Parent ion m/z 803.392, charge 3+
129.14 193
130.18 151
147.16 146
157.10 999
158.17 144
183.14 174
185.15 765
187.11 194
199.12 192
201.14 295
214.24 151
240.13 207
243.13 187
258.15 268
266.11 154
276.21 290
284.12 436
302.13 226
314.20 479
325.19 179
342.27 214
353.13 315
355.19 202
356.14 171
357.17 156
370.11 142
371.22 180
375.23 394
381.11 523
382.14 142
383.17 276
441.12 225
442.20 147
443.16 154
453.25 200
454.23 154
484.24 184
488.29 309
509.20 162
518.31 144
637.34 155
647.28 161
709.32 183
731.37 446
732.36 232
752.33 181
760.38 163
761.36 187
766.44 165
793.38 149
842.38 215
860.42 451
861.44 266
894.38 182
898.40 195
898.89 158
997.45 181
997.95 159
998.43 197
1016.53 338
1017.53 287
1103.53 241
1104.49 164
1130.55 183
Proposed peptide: unidentified
Measured neutral mass: 2407.154 Da

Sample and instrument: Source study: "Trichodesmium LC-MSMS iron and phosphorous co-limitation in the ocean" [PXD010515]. Origin (species): Trichodesmium erythraeum IMS101. Experimental condition: strain: IMS101. The peptides result from digestion with trypsin. Source instrument: Orbitrap Fusion. The fragment scans are low resolution (about ±0.5 m/z).